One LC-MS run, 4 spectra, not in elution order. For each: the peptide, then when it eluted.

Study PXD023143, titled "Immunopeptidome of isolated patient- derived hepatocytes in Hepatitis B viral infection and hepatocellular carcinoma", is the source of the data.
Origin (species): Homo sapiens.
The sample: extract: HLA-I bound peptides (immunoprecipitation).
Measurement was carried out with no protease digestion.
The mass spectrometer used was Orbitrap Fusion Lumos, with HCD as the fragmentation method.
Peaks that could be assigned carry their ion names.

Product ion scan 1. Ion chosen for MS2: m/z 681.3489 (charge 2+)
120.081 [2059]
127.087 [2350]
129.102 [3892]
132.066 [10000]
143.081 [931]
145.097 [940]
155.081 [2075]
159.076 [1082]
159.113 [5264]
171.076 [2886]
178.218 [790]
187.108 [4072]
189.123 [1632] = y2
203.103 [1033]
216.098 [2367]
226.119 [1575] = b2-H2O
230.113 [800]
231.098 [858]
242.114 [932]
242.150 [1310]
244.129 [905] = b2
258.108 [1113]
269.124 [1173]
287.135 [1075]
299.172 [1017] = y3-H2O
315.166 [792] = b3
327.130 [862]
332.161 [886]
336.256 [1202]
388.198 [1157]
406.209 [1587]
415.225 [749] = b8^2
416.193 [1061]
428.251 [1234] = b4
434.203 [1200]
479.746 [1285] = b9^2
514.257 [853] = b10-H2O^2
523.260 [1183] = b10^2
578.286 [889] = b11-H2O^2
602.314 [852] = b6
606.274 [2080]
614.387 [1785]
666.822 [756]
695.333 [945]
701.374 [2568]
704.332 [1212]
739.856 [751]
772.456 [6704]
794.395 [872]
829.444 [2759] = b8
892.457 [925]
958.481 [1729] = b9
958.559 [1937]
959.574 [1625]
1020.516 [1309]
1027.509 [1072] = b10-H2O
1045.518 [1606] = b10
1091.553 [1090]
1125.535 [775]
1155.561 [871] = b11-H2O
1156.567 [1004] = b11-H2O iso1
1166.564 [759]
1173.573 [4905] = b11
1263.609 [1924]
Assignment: KDALSSVQESQVA
Estimated confidence: 0.99
tR = 48.9 min

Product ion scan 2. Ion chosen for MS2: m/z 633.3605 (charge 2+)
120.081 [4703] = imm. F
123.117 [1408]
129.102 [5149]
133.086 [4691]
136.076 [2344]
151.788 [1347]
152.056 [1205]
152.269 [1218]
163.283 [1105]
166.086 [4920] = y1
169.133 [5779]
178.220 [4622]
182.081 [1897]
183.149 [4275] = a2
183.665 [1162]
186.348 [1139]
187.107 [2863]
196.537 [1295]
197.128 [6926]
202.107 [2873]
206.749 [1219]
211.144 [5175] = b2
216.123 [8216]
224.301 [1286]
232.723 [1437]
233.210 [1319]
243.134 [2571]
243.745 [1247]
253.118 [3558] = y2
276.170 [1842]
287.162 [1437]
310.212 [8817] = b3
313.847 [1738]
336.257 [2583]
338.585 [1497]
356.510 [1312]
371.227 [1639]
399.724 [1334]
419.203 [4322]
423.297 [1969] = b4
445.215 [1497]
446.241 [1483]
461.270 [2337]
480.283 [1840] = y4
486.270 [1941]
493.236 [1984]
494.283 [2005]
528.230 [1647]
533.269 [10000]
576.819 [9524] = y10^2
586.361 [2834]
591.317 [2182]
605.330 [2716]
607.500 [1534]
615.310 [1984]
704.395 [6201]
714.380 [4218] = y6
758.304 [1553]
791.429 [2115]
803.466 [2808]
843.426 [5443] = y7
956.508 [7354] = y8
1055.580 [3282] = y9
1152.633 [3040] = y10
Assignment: LPVLESFKVSF
Estimated confidence: 0.99
tR = 92.9 min

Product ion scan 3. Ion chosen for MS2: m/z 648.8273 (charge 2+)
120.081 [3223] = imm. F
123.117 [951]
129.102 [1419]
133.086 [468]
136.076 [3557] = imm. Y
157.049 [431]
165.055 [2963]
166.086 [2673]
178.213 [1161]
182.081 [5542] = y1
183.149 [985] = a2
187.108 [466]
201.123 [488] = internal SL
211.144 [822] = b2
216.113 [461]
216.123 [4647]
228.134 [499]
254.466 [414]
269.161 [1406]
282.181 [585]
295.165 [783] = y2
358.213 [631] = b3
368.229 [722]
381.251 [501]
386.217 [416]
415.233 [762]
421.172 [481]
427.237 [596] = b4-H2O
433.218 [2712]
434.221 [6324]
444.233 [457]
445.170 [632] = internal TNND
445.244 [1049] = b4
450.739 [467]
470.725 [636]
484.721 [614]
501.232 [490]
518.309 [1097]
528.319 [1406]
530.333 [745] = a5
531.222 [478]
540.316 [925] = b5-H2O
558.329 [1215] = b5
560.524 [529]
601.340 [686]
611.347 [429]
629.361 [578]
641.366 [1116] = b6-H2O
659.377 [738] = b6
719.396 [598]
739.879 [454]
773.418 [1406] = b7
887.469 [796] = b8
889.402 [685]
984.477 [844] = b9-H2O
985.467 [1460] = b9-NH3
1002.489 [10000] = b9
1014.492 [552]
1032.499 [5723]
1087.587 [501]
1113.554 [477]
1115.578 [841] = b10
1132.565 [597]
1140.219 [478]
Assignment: LPFSLTNNDLY
Estimated confidence: 0.98
tR = 92.2 min

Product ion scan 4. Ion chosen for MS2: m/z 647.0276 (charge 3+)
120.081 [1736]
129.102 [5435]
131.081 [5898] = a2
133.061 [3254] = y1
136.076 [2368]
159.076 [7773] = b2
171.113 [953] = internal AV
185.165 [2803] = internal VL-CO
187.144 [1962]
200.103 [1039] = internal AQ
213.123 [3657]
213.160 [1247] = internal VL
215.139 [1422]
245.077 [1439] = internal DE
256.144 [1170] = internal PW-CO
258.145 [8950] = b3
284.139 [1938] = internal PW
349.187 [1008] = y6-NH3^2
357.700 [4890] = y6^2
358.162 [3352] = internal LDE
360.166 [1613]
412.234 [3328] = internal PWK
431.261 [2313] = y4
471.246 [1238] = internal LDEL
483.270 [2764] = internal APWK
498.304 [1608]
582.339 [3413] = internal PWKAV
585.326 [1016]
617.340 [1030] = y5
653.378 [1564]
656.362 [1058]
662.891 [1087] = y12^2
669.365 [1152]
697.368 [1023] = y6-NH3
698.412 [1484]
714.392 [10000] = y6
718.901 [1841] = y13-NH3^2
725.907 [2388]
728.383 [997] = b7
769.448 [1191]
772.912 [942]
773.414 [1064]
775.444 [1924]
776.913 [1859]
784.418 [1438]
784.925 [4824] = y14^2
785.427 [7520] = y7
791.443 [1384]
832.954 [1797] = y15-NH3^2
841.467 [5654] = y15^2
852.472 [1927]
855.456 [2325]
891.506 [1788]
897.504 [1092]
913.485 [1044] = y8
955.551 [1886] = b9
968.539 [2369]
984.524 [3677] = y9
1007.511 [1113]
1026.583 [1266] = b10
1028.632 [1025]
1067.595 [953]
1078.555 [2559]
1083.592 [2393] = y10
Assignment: SAVLDELKVAQAPWKAVN
Estimated confidence: 0.99
tR = 77.7 min